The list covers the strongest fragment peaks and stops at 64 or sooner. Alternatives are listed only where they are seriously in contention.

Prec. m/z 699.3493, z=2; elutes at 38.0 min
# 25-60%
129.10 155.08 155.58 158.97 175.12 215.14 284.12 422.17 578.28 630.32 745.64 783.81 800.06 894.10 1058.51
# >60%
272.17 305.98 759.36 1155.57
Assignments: y10 at 1155.57; y2 at 272.17; y6 at 759.36; y10 2+ at 578.28; EPG internal at 284.12; a2 at 215.14; y1 at 175.12; y9 at 1058.51; y5 at 630.32; PG internal at 155.08
Sequence: LEPGELETQEPR
Chance of being right: 99%
Other candidates: -
Elemental formula: C59H96N16O23
Error: +0.4 ppm
Share of listed intensity explained: 59%
Taxon: Homo sapiens
Measured neutral mass: 1396.684 Da
Residues the ladder does not order: L1-E2, G4-L6, T8-E10

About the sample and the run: The sample is from Homo sapiens. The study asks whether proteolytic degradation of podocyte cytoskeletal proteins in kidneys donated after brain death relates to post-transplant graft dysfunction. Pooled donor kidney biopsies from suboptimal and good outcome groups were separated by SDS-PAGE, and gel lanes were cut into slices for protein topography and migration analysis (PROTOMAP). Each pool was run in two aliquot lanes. Sample conditions: run type: fraction series; material: kidney cortex biopsy, pooled; fraction: gel slice 05. Proteolysis was carried out with trypsin. Run on Q Exactive HF.